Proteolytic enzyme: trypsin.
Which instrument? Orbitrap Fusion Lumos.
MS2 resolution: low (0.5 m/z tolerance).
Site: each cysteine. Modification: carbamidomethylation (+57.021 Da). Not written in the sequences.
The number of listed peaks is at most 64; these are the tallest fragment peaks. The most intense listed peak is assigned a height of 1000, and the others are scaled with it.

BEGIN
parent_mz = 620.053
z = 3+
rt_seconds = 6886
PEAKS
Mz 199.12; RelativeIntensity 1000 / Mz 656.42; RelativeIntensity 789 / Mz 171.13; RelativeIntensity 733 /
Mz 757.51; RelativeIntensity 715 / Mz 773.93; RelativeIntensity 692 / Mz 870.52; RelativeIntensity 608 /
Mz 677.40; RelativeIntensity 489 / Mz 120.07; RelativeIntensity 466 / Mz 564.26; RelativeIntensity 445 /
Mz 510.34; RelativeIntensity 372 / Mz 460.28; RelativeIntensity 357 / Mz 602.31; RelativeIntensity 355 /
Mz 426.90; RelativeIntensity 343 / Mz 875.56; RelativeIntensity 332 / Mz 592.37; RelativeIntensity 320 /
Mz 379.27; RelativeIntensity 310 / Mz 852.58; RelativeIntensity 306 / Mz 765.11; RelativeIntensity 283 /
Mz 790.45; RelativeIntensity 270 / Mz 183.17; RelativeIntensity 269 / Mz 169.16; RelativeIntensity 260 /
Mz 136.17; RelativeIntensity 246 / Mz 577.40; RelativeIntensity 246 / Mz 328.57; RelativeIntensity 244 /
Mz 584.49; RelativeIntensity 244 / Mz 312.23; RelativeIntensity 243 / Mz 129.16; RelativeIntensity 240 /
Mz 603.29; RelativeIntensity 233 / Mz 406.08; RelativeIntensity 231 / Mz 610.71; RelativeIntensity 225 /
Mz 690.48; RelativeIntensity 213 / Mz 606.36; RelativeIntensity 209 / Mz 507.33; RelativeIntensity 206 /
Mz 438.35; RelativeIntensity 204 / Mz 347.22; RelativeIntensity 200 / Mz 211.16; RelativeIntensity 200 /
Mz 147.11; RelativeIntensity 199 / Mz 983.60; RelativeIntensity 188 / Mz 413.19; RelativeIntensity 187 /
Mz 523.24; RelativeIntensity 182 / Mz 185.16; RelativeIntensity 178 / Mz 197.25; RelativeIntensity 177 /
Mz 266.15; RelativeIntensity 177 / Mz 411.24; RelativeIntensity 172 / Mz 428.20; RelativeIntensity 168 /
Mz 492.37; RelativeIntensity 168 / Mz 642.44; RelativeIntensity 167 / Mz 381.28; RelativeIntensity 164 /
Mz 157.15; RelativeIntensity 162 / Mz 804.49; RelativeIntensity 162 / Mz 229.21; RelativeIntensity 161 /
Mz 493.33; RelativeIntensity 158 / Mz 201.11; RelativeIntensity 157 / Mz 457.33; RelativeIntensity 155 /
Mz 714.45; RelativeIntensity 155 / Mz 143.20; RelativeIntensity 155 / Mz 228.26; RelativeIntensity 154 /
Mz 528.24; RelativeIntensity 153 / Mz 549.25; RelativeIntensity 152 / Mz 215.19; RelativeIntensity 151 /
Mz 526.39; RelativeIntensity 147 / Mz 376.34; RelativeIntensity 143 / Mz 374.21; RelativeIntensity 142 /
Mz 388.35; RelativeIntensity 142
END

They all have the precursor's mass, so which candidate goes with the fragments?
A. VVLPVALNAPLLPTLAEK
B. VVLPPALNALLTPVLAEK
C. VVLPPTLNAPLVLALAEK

VVLPPALNALLTPVLAEK, candidate B.

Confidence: very high
Peak annotations: 129.16 = y1-H2O, 147.11 = y1, 171.13 = a2, 199.12 = b2, 312.23 = b3, 347.22 = y3, 379.27 = y7²⁺, 381.28 = a4, 438.35 = b9²⁺, 460.28 = y4, 492.37 = y9²⁺, 577.40 = b6, 602.31 = b12²⁺, 656.42 = y6, 677.40 = y13²⁺, 690.48 = b7, 757.51 = y7, 773.93 = y15²⁺, 804.49 = b8, 852.58 = y8-H2O, 870.52 = y8, 875.56 = b9, 983.60 = y9